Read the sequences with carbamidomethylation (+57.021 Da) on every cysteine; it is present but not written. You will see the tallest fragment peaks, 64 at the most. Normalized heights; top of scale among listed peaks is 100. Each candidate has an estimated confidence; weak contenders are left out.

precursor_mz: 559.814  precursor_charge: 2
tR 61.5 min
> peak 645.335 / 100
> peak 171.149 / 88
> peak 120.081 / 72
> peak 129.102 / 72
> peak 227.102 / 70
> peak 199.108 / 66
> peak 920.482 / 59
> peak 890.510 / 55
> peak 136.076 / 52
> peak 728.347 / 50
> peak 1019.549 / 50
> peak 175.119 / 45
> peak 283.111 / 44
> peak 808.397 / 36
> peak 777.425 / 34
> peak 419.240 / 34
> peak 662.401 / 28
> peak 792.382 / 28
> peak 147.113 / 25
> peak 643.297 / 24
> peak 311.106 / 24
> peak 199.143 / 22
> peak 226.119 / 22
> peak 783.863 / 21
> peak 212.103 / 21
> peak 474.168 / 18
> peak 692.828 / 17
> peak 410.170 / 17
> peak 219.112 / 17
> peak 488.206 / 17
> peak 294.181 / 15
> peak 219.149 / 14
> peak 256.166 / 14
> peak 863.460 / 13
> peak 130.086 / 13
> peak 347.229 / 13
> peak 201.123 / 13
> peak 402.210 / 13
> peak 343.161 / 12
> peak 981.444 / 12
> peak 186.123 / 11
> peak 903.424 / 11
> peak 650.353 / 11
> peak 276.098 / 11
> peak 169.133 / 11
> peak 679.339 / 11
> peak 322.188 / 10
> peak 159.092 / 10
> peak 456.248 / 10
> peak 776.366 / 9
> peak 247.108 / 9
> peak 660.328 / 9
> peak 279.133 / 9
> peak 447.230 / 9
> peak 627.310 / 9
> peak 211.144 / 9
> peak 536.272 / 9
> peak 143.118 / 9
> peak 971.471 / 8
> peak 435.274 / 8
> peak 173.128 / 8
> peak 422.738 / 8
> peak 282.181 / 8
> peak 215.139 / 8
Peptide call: VVGNVENIFK, near certain
Monoisotopic mass: 1117.6132 Da
Intensity explained: 30%
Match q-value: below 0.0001
Protein's organism: Fervidobacterium pennivorans
Neutral mass: 1117.613 Da
Termini: one end was not made by the enzyme
Ion assignments:
171.149 → a2+
120.081 → Imm-F
129.102 → y1-H2O+
920.482 → y8+
1019.549 → y9+
147.113 → y1+
199.143 → b2+
294.181 → y2+
256.166 → b3+
863.460 → y7+
130.086 → y1-NH3+
343.161 → internal-NVE
650.353 → y5+
456.248 → internal-VENI

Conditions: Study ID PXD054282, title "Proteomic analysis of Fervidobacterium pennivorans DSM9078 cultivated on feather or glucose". Species of origin: Fervidobacterium pennivorans DSM 9078. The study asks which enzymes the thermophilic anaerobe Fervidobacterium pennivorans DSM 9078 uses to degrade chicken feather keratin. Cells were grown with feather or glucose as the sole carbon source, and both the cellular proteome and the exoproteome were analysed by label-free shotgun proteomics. Experimental condition: strain: DSM 9078; genome: CP003260. Protein cleavage by trypsin. Spectra were acquired on Orbitrap Exploris 480.